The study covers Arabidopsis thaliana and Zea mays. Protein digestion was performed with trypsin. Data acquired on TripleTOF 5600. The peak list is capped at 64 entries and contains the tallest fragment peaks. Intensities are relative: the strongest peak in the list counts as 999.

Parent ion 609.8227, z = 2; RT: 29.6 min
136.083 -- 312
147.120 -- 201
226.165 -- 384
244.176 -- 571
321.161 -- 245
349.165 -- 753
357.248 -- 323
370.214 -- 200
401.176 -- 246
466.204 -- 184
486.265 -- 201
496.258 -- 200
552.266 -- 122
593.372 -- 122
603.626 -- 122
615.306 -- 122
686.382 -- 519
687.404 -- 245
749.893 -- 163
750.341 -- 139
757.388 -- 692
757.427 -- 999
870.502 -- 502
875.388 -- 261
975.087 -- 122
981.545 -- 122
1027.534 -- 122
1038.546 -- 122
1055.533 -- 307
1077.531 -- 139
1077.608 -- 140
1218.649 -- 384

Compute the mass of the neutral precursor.
With 1.00728 as the proton mass, (m/z − 1.00728) × 2 = 1217.631 Da.

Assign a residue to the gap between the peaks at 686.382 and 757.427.
The distance between the peaks is 71.045, which fits the residue mass of alanine (A), 71.037.

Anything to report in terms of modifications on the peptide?
None.

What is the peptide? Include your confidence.
YGQIAAEELPK
Confidence: secure

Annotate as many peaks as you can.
{"y2": 244.176, "a3": 321.161, "b3": 349.165, "y3": 357.248, "y7-18^2": 370.214, "internal-AAEE": 401.176, "y6": 686.382, "y7": 757.427, "y8": 870.502, "y9-17": 981.545, "y10-17": 1038.546, "y10": 1055.533, "precursor": 1218.649}

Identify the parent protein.
Hexosyltransferase (Zm00014a_014993, A0A3L6G6U0, Zea mays), residues 346 to 356; number of other genes with the same peptide: 3.

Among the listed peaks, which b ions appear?
b3.

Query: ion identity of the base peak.
The annotation at m/z 757.427 is y7, which stands for the last 7 residues (AAEELPK), charge 1+.